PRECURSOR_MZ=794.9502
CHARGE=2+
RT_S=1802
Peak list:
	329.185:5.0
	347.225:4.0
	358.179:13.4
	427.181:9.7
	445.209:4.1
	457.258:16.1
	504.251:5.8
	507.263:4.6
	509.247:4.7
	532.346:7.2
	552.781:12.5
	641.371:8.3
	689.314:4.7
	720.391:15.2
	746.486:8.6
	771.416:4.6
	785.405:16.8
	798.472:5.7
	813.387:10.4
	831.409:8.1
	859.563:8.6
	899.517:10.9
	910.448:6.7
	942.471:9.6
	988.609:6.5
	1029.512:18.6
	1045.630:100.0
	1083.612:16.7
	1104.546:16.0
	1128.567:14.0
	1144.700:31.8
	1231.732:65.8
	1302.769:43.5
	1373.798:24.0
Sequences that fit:
#1 NTAASVGEITLK(cam)VTK (confidence 80%)
#2 NTAASVGEITLKVTK(cam) (confidence 5%)
#3 something unlisted (confidence 15%)
From protein: Oxygen-evolving enhancer protein 1-1, chloroplastic (PSBO1, P23321)
Location: 277-291
Peaks accounted for for the leading candidate: {"int AASV": 329.185, "y3+": 347.225, "b4+": 358.179, "b5+": 445.209, "y4+": 532.346, "y6+": 746.486, "y7+": 859.563, "y8+": 988.609, "y9+": 1045.630, "y10+": 1144.700, "y11+": 1231.732, "y12+": 1302.769, "y13+": 1373.798}

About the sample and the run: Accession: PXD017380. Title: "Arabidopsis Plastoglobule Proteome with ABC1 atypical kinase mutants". Material from Arabidopsis thaliana was analysed. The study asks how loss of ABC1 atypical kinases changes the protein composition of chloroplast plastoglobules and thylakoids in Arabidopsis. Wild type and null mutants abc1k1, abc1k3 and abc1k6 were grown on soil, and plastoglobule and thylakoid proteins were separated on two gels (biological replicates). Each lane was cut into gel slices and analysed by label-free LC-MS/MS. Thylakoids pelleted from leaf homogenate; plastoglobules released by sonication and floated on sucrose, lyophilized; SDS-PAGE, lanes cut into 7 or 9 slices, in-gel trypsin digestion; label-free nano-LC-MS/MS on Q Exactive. Recorded for this sample: strain: Col-0; time: 2.5 weeks growth; medium: soil, 16 hour photoperiod. Digestion: trypsin. Instrument used: Q Exactive.